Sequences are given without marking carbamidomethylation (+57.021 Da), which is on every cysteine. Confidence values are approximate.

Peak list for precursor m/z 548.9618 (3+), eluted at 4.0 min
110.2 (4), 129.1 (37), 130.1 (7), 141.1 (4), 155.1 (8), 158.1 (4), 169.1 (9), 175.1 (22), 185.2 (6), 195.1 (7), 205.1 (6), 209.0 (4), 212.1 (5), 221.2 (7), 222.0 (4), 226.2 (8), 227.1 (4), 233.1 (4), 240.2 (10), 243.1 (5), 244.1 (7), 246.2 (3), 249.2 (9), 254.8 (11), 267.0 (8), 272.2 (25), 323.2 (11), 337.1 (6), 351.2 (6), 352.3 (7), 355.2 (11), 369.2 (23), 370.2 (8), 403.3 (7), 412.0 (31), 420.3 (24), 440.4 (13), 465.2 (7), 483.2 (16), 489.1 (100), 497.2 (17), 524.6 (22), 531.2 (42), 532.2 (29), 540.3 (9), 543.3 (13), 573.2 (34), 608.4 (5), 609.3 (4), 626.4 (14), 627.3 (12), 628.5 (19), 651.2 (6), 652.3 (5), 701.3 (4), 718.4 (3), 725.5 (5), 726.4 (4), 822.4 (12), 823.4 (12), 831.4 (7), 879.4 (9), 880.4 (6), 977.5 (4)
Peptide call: EDKQPAPGPVEKPPR
Est. probability: 0.99
PTMs: none; Monoisotopic mass: 1643.8631 Da; Intensity explained: 55%; Observed mass: 1643.864 Da
Peak assignments: 489.1 y9++ | 573.2 y11++ | 412.0 y7++ | 272.2 y2+ | 369.2 y3+ | 175.1 y1+ | 524.6 y10++ | 497.2 y4+ | 483.2 b4-H2O+ | 626.4 y5+ | 543.3 parent-H2O+++ | 440.4 y8++ | 823.4 b8+ | 822.4 y7+ | 355.2 b3-H2O+ | 249.2 y4++ | 879.4 y8+ | 370.2 y3+ isotope | 352.3 y3-NH3+ | 185.2 y3++ | 651.2 b6-H2O+ | 351.2 y3-H2O+ | 880.4 y8+ isotope | 608.4 y5-H2O+ | 725.5 y6+ | 158.1 y1-NH3+

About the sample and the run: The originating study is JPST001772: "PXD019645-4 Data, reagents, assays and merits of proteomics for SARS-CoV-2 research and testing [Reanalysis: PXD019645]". Cell lysates digested, fractionated, analysed by LC-MS/MS on an Orbitrap Fusion Lumos. The sample was digested using trypsin. Instrument of acquisition: Orbitrap Fusion Lumos. Fragment masses are of low resolution, good to about 0.5 m/z.